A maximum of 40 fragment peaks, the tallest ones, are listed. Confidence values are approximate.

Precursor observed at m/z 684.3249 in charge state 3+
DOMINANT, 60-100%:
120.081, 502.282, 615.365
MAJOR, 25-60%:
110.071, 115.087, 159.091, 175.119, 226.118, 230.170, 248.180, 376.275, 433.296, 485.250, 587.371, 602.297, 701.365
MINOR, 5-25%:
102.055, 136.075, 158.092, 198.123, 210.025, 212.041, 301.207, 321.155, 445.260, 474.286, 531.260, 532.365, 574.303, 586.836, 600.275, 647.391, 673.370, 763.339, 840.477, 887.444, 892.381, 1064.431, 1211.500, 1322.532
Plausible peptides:
1) [TMT6plex]-ASGGLPQFGDEYDFYR (prob. 99%)
Mods: a TMT 6/10/11-plex tag on the N-terminus
Formula: C91[13C]4H132N21[15N]O29
Precursor error: -5.2 ppm
Backbone bonds with an ion: 11 of 15
Protein: Exosome complex component 10 (Exosc10, P56960)
Residues: 49-64
Organism: Mus musculus
Fragment annotation: 102.055 = imm. E, 120.081 = imm. F, 136.075 = imm. Y, 158.092 = y1-NH3+, 175.119 = y1+, 198.123 = internal-PQ-CO, 226.118 = internal-PQ, 230.170 = tag ion, 301.207 = b1+, 321.155 = y2-NH3+, 445.260 = b3+, 474.286 = a4+, 485.250 = y3+, 502.282 = b4+, 587.371 = a5+, 600.275 = y4+, 615.365 = b5+, 763.339 = y5+, 840.477 = b7+, 892.381 = y6+, 1064.431 = y8+, 1211.500 = y9+, 1322.532 = y10-NH3+

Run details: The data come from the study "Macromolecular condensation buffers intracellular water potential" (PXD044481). The sample under study is from Mus musculus. The protein sample was treated with trypsin for digestion. Fragment spectra were generated by HCD and measured on Q Exactive.